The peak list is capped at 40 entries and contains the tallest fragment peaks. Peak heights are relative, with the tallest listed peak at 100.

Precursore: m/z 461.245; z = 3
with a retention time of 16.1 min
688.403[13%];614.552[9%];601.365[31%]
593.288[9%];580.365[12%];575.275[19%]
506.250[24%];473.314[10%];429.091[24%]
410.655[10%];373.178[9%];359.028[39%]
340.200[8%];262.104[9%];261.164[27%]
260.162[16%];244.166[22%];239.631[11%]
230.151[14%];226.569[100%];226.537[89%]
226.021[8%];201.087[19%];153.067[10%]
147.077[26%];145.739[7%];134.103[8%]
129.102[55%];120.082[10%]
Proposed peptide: RWYSTSGATKPK 0.99
PTMs: none
Elemental formula: C62H96N18O18
Monoisotopic mass: 1380.7150 Da
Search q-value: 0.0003
Source protein: Ig-like domain (Group 3) (CBS1_04245, A0ABX5QRR5)
Position in protein: 400-411
Species: Fervidobacterium changbaicum
Observed mass: 1380.713 Da
Residues the ladder does not order: R1-Y3, G7-A8, T9-K10, P11-K12
Peak labels: 129.102 (y1-H2O) | 244.166 (y2) | 473.314 (y4) | 506.250 (b3) | 575.275 (b4-H2O) | 593.288 (b4) | 601.365 (y6) | 688.403 (y7)

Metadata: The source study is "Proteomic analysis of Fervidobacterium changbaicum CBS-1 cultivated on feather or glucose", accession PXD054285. The biological source of the sample is Fervidobacterium changbaicum. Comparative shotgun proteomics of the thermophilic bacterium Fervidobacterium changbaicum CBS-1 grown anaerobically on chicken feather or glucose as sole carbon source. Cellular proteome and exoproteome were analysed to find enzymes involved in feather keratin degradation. Experimental condition: strain: CBS-1; genome: CP026721. The protein sample was treated with trypsin for digestion. Spectra were acquired on Orbitrap Exploris 480.